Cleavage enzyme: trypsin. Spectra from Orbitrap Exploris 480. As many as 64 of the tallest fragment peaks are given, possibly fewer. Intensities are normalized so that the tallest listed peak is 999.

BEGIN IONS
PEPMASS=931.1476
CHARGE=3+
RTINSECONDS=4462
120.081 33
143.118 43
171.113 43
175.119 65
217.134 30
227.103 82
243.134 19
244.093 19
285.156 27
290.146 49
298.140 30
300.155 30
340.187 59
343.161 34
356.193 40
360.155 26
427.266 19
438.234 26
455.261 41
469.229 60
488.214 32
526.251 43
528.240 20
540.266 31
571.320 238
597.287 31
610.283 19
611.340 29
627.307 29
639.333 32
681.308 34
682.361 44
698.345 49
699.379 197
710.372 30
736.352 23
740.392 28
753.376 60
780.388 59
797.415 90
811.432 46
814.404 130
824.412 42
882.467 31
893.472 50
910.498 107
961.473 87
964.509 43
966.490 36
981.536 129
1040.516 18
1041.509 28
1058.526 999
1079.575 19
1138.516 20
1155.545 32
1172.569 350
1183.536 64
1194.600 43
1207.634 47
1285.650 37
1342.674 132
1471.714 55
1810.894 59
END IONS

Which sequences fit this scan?
AVANVNEVIAPELEGLNPFDQPAIDR
Reliability: almost certain
Alternatives: -

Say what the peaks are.
120.081 = imm. F; 143.118 = a2+; 171.113 = b2+; 175.119 = y1+; 227.103 = PE internal; 243.134 = EL internal; 244.093 = NE internal; 285.156 = VAN internal; 290.146 = y2+; 298.140 = APE internal; 300.155 = LEG internal; 340.187 = PEL internal; 343.161 = VNE internal; 356.193 = b4+; 360.155 = PFD internal; 427.266 = a5+; 438.234 = b5-NH3+; 455.261 = b5+; 469.229 = PELE internal; 488.214 = PFDQ internal; 526.251 = PELEG internal; 571.320 = y5+; 639.333 = PELEGL internal; 698.345 = b7+; 699.379 = y6+; 780.388 = b8-NH3+; 797.415 = b8+; 814.404 = y7+; 893.472 = b9-NH3+; 910.498 = b9+; 961.473 = y8+; 964.509 = b10-NH3+; 981.536 = b10+; 1040.516 = y9-H2O+; 1041.509 = y9-NH3+; 1058.526 = y9+; 1155.545 = y10-NH3+; 1172.569 = y10+; 1207.634 = b12+; 1285.650 = y11+; 1342.674 = y12+; 1471.714 = y13+; 1810.894 = y16+

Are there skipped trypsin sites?
Count: 0.

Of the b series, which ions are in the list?
b2, b4, b5, b7, b8, b9, b10 and b12.

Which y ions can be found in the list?
y1, y2, y5, y6, y7, y8, y9, y10, y11, y12, y13 and y16.